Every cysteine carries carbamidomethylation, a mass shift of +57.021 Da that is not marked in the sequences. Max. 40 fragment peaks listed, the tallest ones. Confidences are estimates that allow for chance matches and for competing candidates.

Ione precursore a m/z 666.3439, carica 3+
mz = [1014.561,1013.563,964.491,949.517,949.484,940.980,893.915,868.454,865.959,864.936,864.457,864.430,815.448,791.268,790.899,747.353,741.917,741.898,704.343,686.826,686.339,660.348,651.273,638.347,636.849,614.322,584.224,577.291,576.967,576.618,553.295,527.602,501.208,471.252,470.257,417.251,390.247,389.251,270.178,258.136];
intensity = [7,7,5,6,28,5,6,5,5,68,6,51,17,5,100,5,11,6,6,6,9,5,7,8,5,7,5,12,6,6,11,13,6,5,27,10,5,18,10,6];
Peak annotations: 790.90 [y13++]; 864.94 [y14++ isotope]; 864.43 [y14++]; 949.48 [y16++]; 470.26 [y4]; 389.25 [a4]; 815.45 [y14-H3PO4++]; 553.30 [y5-H3PO4]; 741.92 [y13-H3PO4++]; 417.25 [b4]; 270.18 [b3]; 651.27 [y5]; 614.32 [y15+++]; 940.98 [y16-NH3++]; 660.35 [precursor-H2O+++]; 636.85 [y11-H3PO4++]
Leading candidate: VGIFPISYVEKLT(+79.97)PPEK
Probability: 0.85
Modified residues: phosphorylation on T13
Molecular formula: C92H146N19O28P
Bond coverage: 6 of 16
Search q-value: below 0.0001

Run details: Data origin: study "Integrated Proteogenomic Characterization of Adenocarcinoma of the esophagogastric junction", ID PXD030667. Sample species: Homo sapiens. The peptides come from proteins digested with trypsin. The experiment used autoflex as its mass spectrometer.